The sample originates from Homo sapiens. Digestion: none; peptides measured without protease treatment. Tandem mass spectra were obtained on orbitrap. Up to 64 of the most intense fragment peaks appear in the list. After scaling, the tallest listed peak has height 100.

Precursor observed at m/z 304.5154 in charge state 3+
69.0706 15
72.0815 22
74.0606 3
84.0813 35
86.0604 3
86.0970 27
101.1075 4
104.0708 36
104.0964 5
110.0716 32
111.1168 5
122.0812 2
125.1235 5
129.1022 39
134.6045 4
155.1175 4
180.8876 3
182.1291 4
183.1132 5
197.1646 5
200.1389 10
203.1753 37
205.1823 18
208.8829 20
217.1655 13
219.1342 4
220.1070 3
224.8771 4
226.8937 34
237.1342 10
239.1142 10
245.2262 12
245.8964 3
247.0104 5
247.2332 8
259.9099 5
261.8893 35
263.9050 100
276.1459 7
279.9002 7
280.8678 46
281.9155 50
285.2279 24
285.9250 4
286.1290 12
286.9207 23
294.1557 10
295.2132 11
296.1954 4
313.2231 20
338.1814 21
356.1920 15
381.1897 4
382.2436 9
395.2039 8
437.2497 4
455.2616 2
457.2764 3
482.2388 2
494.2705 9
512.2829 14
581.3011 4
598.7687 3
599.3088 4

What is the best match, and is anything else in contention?
KAISGVHTV, very strong, 99%

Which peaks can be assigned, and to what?
72.0815 = imm V, 74.0606 = imm T, 84.0813 = imm K-NH3, 86.0970 = imm L/I, 101.1075 = a_1, 110.0716 = imm H, 182.1291 = b_2-H2O, 183.1132 = b_2-NH3, 200.1389 = b_2, 219.1342 = y_2, 285.2279 = a_3, 294.1557 = GVH internal, 295.2132 = b_3-H2O, 296.1954 = b_3-NH3, 313.2231 = b_3, 338.1814 = y_3-H2O, 356.1920 = y_3, 381.1897 = SGVH internal, 382.2436 = b_4-H2O, 395.2039 = GVHT internal, 437.2497 = y_4-H2O, 455.2616 = y_4, 457.2764 = b_5, 494.2705 = y_5-H2O, 512.2829 = y_5, 581.3011 = y_6-H2O, 599.3088 = y_6

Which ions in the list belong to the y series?
y2, y3, y4, y5 and y6.

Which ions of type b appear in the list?
b2, b3 and b5.

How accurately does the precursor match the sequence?
The theoretical m/z is 304.5151, which gives an error of +0.8 ppm.